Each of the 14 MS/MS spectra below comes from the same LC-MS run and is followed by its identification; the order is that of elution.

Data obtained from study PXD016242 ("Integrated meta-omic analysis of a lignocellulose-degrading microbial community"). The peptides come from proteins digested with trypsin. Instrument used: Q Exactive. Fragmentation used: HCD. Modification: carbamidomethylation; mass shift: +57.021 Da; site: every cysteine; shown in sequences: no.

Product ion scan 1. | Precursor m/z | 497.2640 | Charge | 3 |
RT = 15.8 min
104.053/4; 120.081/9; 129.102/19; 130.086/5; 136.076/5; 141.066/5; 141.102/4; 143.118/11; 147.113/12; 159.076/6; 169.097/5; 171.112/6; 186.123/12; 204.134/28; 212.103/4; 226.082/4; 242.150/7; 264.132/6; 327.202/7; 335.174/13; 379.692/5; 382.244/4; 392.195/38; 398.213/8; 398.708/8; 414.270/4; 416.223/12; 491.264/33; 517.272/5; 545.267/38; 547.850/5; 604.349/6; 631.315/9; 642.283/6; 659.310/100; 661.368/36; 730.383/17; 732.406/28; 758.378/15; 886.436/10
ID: RASTENVAGIVGMGK (confidence 0.99)
Modifications: none
Error: -1.1 ppm
Bonds covered: 11 of 14
Species: Acetivibrio thermocellus
Residues the ladder does not order: R1-T4
Peaks accounted for: y1 = 147.113 | y2 = 204.134 | y3 = 335.174 | y4 = 392.195 | y5 = 491.264 | y6 = 604.349 | y7 = 661.368 | y8 = 732.406 | b4 = 416.223 | b5 = 545.267 | b6 = 659.310 | b7 = 758.378 | b7++ = 379.692 | b9 = 886.436 | y1-H2O = 129.102 | y1-NH3 = 130.086 | y2-H2O = 186.123 | b4-H2O = 398.213 | b5-H2O++ = 264.132 | b6-NH3 = 642.283 | a5 = 517.272 | a6 = 631.315 | a7 = 730.383 | int(AS-H2O) = 141.066 | int(VA-CO) = 143.118 | int(AS) = 159.076 | int(VA) = 171.112 | int(AGI) = 242.150 | int(GIVG) = 327.202 | imm M = 104.053

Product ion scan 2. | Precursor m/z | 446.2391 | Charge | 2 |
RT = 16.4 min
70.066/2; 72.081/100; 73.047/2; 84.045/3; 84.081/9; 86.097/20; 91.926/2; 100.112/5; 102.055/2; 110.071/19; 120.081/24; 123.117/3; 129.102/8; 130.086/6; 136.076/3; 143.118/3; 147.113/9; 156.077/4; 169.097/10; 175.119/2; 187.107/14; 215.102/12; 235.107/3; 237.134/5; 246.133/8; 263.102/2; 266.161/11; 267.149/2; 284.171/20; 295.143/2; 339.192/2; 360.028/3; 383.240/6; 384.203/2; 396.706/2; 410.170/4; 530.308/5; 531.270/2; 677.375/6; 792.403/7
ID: VDFFVHK (confidence 0.99)
Modifications: none
Error: -1.6 ppm
Bonds covered: 6 of 6
Species: Acetivibrio thermocellus
Residues the ladder does not order: none
Peaks accounted for: y1 = 147.113 | y2 = 284.171 | y3 = 383.240 | y4 = 530.308 | y5 = 677.375 | y5++ = 339.192 | y6 = 792.403 | y6++ = 396.706 | b2 = 215.102 | y1-H2O = 129.102 | y1-NH3 = 130.086 | y2-H2O = 266.161 | a2 = 187.107 | int(DF-CO) = 235.107 | int(VH) = 237.134 | int(DF) = 263.102 | int(FF-CO) = 267.149 | int(FF) = 295.143 | int(FVH) = 384.203 | int(DFF) = 410.170 | int(FFVH) = 531.270 | imm V = 72.081 | imm K-NH3 = 84.081 | imm H = 110.071 | imm F = 120.081

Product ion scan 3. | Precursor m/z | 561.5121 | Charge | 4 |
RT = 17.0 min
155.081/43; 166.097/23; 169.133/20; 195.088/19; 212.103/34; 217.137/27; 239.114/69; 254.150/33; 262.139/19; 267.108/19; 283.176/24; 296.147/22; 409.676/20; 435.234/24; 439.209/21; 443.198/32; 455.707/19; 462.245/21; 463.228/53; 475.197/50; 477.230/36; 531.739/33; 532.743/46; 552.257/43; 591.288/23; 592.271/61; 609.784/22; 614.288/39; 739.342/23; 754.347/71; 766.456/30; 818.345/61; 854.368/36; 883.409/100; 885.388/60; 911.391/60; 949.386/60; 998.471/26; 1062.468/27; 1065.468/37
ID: QTIHEFDGPGVIMGM(ox)HNTDK (confidence 0.90)
Modifications: oxidation on M15
Error: +2.1 ppm
Bonds covered: 8 of 19
Species: Acetivibrio thermocellus
Residues the ladder does not order: Q1-G8, G10-V11, G14-M15, N17-T18, D19-K20
Peaks accounted for: y2 = 262.139 | y4 = 477.230 | y5 = 614.288 | y7 = 818.345 | y7++ = 409.676 | y8 = 949.386 | y8++ = 475.197 | y9 = 1062.468 | y9++ = 531.739 | y11++ = 609.784 | y12+++ = 439.209 | b11++ = 591.288 | y7-CH4SO = 754.347 | y8-CH4SO = 885.388 | y8-CH4SO++ = 443.198 | y9-CH4SO = 998.471 | b2-H2O = 212.103 | b4-H2O = 462.245 | b4-NH3 = 463.228 | b5-NH3 = 592.271 | b5-H2O++ = 296.147 | b6-NH3 = 739.342 | b7-NH3 = 854.368 | b8-NH3 = 911.391 | b8-H2O++ = 455.707 | b10-NH3 = 1065.468 | b10-H2O++ = 532.743 | int(GP) = 155.081 | int(HE-CO) = 239.114 | int(PGV) = 254.150 | int(HE) = 267.108

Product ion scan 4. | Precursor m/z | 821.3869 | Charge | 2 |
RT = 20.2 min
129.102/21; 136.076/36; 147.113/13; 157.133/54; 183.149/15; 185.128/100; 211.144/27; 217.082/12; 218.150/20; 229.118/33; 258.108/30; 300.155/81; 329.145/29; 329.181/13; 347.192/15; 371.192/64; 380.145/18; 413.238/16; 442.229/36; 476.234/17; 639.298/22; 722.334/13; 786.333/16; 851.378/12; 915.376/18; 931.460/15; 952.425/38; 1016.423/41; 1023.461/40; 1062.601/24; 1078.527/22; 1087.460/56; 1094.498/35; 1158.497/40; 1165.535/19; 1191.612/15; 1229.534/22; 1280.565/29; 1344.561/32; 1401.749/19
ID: LAIDAAATEM(ox)YEEAK (confidence 0.99)
Modifications: oxidation on M10
Error: -0.7 ppm
Bonds covered: 13 of 14
Species: Thermoclostridium stercorarium
Residues the ladder does not order: L1-A2
Peaks accounted for: y1 = 147.113 | y2 = 218.150 | y3 = 347.192 | y4 = 476.234 | y5 = 639.298 | y6 = 786.333 | y7 = 915.376 | y8 = 1016.423 | y9 = 1087.460 | y10 = 1158.497 | y11 = 1229.534 | y12 = 1344.561 | b2 = 185.128 | b4 = 413.238 | y1-H2O = 129.102 | y3-H2O = 329.181 | y6-CH4SO = 722.334 | y7-CH4SO = 851.378 | y8-CH4SO = 952.425 | y9-CH4SO = 1023.461 | y10-CH4SO = 1094.498 | y11-CH4SO = 1165.535 | y12-CH4SO = 1280.565 | a2 = 157.133 | int(ID) = 229.118 | int(DAA) = 258.108 | int(AID) = 300.155 | int(DAAA) = 329.145 | int(AIDA) = 371.192 | imm Y = 136.076

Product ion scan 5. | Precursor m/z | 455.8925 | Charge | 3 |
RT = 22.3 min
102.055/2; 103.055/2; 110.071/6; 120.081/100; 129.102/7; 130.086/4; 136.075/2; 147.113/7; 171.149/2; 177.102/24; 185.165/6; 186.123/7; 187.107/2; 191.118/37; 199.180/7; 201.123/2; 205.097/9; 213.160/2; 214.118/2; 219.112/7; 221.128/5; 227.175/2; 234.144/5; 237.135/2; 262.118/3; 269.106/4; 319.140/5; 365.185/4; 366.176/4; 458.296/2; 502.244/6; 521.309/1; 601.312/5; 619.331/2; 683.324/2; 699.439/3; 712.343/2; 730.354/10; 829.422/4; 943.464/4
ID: AFGFNVEVHMSK (confidence 0.99)
Modifications: none
Error: +0.7 ppm
Bonds covered: 9 of 11
Species: Coprothermobacter proteolyticus
Residues the ladder does not order: A1-F2, G3-F4
Peaks accounted for: y1 = 147.113 | y2 = 234.144 | y3 = 365.185 | y4 = 502.244 | y5 = 601.312 | y6 = 730.354 | y7 = 829.422 | y8 = 943.464 | b2 = 219.112 | y1-H2O = 129.102 | y1-NH3 = 130.086 | y6-H2O = 712.343 | a2 = 191.118 | int(FG-CO) = 177.102 | int(NV-CO) = 186.123 | int(FG) = 205.097 | int(NV) = 214.118 | int(VH) = 237.135 | int(FN) = 262.118 | int(HM) = 269.106 | int(GFN) = 319.140 | int(EVH) = 366.176 | imm E = 102.055 | imm H = 110.071 | imm F = 120.081

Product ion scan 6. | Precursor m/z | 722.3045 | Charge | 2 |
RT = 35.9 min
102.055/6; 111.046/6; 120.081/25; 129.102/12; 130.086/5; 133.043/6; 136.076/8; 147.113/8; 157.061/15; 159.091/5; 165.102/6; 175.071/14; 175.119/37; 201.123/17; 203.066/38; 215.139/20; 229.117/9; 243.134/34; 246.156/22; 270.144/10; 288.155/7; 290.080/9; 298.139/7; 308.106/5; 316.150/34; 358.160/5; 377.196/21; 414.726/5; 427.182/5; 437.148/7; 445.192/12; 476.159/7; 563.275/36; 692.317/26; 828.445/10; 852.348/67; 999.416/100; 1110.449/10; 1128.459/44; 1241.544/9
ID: SDLEFCEWMAR (confidence 0.99)
Modifications: only the fixed ones
Error: -1.0 ppm
Bonds covered: 9 of 10
Species: Acetivibrio thermocellus
Residues the ladder does not order: S1-D2
Peaks accounted for: y1 = 175.119 | y2 = 246.156 | y3 = 377.196 | y4 = 563.275 | y5 = 692.317 | y6 = 852.348 | y7 = 999.416 | y8 = 1128.459 | y9 = 1241.544 | b2 = 203.066 | b3 = 316.150 | b4 = 445.192 | y8-H2O = 1110.449 | b3-H2O = 298.139 | b4-H2O = 427.182 | a2 = 175.071 | a3 = 288.155 | int(DL-CO) = 201.123 | int(LE-CO) = 215.139 | int(DL) = 229.117 | int(LE) = 243.134 | int(CE) = 290.080 | int(FC) = 308.106 | int(DLE) = 358.160 | int(EFC) = 437.148 | int(CEW) = 476.159 | imm E = 102.055 | imm F = 120.081 | imm C(cam) = 133.043 | imm W = 159.091

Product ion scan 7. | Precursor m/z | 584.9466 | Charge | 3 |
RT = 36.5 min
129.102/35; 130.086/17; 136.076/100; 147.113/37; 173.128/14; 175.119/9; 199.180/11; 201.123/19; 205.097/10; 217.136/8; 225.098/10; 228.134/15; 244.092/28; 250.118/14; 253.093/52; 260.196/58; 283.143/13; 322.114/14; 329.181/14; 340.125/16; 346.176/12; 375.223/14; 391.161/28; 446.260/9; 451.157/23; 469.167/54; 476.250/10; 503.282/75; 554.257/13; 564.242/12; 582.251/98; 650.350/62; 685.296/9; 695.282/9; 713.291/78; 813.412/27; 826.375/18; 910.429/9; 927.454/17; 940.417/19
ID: DHSELMLNYFGADIK (confidence 0.99)
Modifications: none
Error: -0.5 ppm
Bonds covered: 13 of 14
Species: Acetivibrio thermocellus
Residues the ladder does not order: D1-H2
Peaks accounted for: y1 = 147.113 | y2 = 260.196 | y3 = 375.223 | y4 = 446.260 | y5 = 503.282 | y6 = 650.350 | y7 = 813.412 | y8 = 927.454 | b2 = 253.093 | b3 = 340.125 | b4 = 469.167 | b5 = 582.251 | b6 = 713.291 | b7 = 826.375 | b8 = 940.417 | y1-H2O = 129.102 | y1-NH3 = 130.086 | y8-NH3 = 910.429 | b3-H2O = 322.114 | b4-H2O = 451.157 | b5-H2O = 564.242 | b6-H2O = 695.282 | a2 = 225.098 | a5 = 554.257 | a6 = 685.296 | int(FG) = 205.097 | int(LN) = 228.134 | int(GAD) = 244.092 | int(FGAD) = 391.161 | imm Y = 136.076

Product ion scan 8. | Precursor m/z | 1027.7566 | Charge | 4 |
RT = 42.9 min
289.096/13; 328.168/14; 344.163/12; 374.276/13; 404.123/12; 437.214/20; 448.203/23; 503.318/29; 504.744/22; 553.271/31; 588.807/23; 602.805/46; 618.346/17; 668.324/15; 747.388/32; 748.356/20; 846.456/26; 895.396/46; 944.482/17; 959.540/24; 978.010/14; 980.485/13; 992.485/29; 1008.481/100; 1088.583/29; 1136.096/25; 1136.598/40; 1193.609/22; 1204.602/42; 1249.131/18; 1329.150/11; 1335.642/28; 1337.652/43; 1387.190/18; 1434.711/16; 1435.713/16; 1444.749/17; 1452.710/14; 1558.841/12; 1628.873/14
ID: IGEHPDVM(ox)LPVMVCQDGFITSHAIENIELVEDEKVK (confidence 0.99)
Modifications: oxidation on M8
Error: -0.7 ppm
Bonds covered: 19 of 35
Species: Acetivibrio thermocellus
Residues the ladder does not order: I1-H4, P5-V7, C14-Q15, G17-H22, A23-I24, E25-I27, K34-K36
Peaks accounted for: y3 = 374.276 | y4 = 503.318 | y5 = 618.346 | y6 = 747.388 | y7 = 846.456 | y8 = 959.540 | y9 = 1088.583 | y12 = 1444.749 | y14 = 1628.873 | y20++ = 1136.096 | y21++ = 1193.609 | y23++ = 1337.652 | y24++ = 1387.190 | y25++ = 1452.710 | b4 = 437.214 | b7 = 748.356 | b8 = 895.396 | b8++ = 448.203 | b9 = 1008.481 | b9++ = 504.744 | b10++ = 553.271 | b11 = 1204.602 | b11++ = 602.805 | b12 = 1335.642 | b12++ = 668.324 | b13 = 1434.711 | y22-NH3++ = 1249.131 | y23-NH3++ = 1329.150 | b9-CH4SO = 944.482 | a9 = 980.485 | int(CQ) = 289.096 | int(PVM) = 328.168 | int(CQD) = 404.123 | y20++ isotope = 1136.598 | b13 isotope = 1435.713

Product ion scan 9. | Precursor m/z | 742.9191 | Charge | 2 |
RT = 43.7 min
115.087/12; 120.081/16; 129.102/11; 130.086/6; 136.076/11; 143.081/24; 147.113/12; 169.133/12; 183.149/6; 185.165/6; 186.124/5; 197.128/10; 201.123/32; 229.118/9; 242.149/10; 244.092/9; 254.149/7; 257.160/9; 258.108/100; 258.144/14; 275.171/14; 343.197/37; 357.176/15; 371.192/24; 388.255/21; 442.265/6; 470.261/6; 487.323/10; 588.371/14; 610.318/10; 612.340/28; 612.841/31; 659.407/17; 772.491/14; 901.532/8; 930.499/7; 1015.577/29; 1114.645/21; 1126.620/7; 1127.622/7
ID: AADIVNELATVIQK (confidence 0.99)
Modifications: none
Error: -0.6 ppm
Bonds covered: 12 of 13
Species: Acetivibrio thermocellus
Residues the ladder does not order: none
Peaks accounted for: y1 = 147.113 | y2 = 275.171 | y3 = 388.255 | y4 = 487.323 | y5 = 588.371 | y6 = 659.407 | y7 = 772.491 | y8 = 901.532 | y9 = 1015.577 | y10 = 1114.645 | b2 = 143.081 | b3 = 258.108 | b4 = 371.192 | b5 = 470.261 | y1-H2O = 129.102 | y1-NH3 = 130.086 | y2-H2O = 257.160 | y2-NH3 = 258.144 | y8-H2O++ = 442.265 | a2 = 115.087 | a4 = 343.197 | int(TV) = 201.123 | int(DI) = 229.118 | int(IQ) = 242.149 | int(NE) = 244.092 | int(NEL) = 357.176

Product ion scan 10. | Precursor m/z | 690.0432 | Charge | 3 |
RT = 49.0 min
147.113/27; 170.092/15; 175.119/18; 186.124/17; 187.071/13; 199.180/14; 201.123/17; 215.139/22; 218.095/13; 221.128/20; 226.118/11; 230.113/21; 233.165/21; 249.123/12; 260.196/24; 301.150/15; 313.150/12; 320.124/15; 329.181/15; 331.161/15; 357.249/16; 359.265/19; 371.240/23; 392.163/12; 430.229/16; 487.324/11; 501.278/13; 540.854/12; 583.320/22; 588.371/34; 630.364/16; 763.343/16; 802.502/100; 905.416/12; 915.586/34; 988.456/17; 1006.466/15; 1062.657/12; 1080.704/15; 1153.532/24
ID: GKDPFM(ox)AAATFILTTQVLK (confidence 0.99)
Modifications: oxidation on M6
Error: +0.2 ppm
Bonds covered: 12 of 18
Species: Coprothermobacter proteolyticus
Residues the ladder does not order: G1-K2, P4-A7, L13-T14
Peaks accounted for: y1 = 147.113 | y2 = 260.196 | y3 = 359.265 | y4 = 487.324 | y5 = 588.371 | y7 = 802.502 | y8 = 915.586 | y9 = 1062.657 | b2 = 186.124 | b3 = 301.150 | b7 = 763.343 | b9 = 905.416 | b10 = 1006.466 | b11 = 1153.532 | b10-H2O = 988.456 | int(LT) = 215.139 | int(TF-CO) = 221.128 | int(TQ) = 230.113 | int(TF) = 249.123 | int(TTQ-H2O) = 313.150 | int(TQV) = 329.181 | int(TTQ) = 331.161 | int(PFM(ox)) = 392.163 | int(TTQV) = 430.229

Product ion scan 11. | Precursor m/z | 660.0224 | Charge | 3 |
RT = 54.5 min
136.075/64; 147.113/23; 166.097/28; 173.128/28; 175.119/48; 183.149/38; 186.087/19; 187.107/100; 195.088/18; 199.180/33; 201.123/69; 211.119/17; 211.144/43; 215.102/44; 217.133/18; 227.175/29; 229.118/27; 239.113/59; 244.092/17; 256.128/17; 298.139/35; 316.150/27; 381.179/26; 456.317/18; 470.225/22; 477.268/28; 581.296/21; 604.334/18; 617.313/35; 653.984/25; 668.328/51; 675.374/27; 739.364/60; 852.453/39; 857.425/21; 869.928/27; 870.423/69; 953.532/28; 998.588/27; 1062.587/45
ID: DVTATVESLPLIASSIM(ox)SK (confidence 0.90)
Modifications: oxidation on M17
Error: +5.7 ppm
Bonds covered: 9 of 18
Species: Coprothermobacter proteolyticus
Residues the ladder does not order: D1-V2, A4-L9, P10-L11, S15-I16, M17-S18
Peaks accounted for: y1 = 147.113 | y3 = 381.179 | y5 = 581.296 | y6 = 668.328 | y7 = 739.364 | y8 = 852.453 | y10 = 1062.587 | b2 = 215.102 | b3 = 316.150 | y10-CH4SO = 998.588 | b3-H2O = 298.139 | b5-H2O = 470.225 | a2 = 187.107

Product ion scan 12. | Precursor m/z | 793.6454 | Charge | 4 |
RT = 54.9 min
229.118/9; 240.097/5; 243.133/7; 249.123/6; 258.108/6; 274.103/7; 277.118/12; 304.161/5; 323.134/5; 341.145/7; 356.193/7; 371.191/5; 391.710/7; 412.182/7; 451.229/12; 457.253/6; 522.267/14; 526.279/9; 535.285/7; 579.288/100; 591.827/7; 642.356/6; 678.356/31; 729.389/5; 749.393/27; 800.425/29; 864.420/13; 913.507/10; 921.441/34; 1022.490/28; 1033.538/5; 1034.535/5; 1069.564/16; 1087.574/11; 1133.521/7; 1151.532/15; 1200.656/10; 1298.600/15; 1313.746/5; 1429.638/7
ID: KNTLNASALSSILEQTAMFETGDAVGAFER (confidence 0.99)
Modifications: none
Error: -0.9 ppm
Bonds covered: 19 of 29
Species: Methanothermobacter thermautotrophicus
Residues the ladder does not order: K1-A6, E14-A17, E29-R30
Peaks accounted for: y2 = 304.161 | y3 = 451.229 | y4 = 522.267 | y5 = 579.288 | y6 = 678.356 | y7 = 749.393 | y8 = 864.420 | y9 = 921.441 | y10 = 1022.490 | y11 = 1151.532 | y12 = 1298.600 | y13 = 1429.638 | b6 = 642.356 | b7 = 729.389 | b8 = 800.425 | b9 = 913.507 | b9++ = 457.253 | b11 = 1087.574 | b12 = 1200.656 | b13 = 1313.746 | y11-H2O = 1133.521 | b7-H2O++ = 356.193 | b8-H2O++ = 391.710 | b11-H2O = 1069.564 | b11-H2O++ = 535.285 | b12-H2O++ = 591.827 | int(EQ-H2O) = 240.097 | int(LE) = 243.133 | int(FE-CO) = 249.123 | int(EQ) = 258.108 | int(TGD) = 274.103 | int(FE) = 277.118 | int(LEQ) = 371.191

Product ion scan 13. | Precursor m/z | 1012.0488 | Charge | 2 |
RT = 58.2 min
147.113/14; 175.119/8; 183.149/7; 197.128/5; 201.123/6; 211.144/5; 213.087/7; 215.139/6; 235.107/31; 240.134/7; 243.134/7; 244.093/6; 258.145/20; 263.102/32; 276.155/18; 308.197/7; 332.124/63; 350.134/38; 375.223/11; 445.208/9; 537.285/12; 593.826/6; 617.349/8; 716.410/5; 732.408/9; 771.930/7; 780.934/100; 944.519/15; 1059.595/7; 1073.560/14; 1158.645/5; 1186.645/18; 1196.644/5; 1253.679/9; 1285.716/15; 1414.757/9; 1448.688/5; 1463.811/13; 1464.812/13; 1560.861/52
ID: DFSLPPLGHTILDELVEK (confidence 0.90)
Modifications: none
Error: +7.8 ppm
Bonds covered: 11 of 17
Species: Coprothermobacter proteolyticus
Residues the ladder does not order: D1-F2, P6-L7, T10-D13, E14-L15
Peaks accounted for: y1 = 147.113 | y2 = 276.155 | y3 = 375.223 | y5 = 617.349 | y9 = 1059.595 | y10 = 1196.644 | y11 = 1253.679 | y13 = 1463.811 | y13++ = 732.408 | y14 = 1560.861 | y14++ = 780.934 | b2 = 263.102 | b3 = 350.134 | y2-H2O = 258.145 | y14-H2O++ = 771.930 | b3-H2O = 332.124 | b4-H2O = 445.208 | a2 = 235.107 | int(LP-CO) = 183.149 | int(TI-H2O) = 197.128 | int(SL) = 201.123 | int(LP) = 211.144 | int(TI) = 215.139 | int(EL) = 243.134 | int(LPP) = 308.197 | y13 isotope = 1464.812

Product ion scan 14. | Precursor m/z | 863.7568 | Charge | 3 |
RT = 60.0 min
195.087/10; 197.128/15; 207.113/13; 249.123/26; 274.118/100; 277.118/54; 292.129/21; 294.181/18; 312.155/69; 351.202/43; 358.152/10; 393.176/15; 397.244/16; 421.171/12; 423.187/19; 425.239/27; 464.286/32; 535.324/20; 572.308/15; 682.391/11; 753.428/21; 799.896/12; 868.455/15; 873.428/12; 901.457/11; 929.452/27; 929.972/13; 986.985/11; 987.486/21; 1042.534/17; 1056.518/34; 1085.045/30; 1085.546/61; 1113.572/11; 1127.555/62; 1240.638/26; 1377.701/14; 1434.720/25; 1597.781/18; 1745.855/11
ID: GSFEPVDLFYGHIAGMDAFALGFK (confidence 0.99)
Modifications: none
Error: +2.9 ppm
Bonds covered: 16 of 23
Species: Thermoclostridium stercorarium
Residues the ladder does not order: G1-F3, P5-V6, D7-F9, G15-M16, F23-K24
Peaks accounted for: y2 = 294.181 | y3 = 351.202 | y4 = 464.286 | y5 = 535.324 | y6 = 682.391 | y7 = 753.428 | y8 = 868.455 | y10 = 1056.518 | y11 = 1127.555 | y12 = 1240.638 | y13 = 1377.701 | y14 = 1434.720 | y15 = 1597.781 | y18++ = 986.985 | y20++ = 1085.045 | b3 = 292.129 | b4 = 421.171 | b3-H2O = 274.118 | a4 = 393.176 | int(GH) = 195.087 | int(PV) = 197.128 | int(FE-CO) = 249.123 | int(FE) = 277.118 | int(PVD) = 312.155 | int(YGH) = 358.152 | int(PVDL) = 425.239 | int(PVDLF) = 572.308 | y18++ isotope = 987.486 | y20++ isotope = 1085.546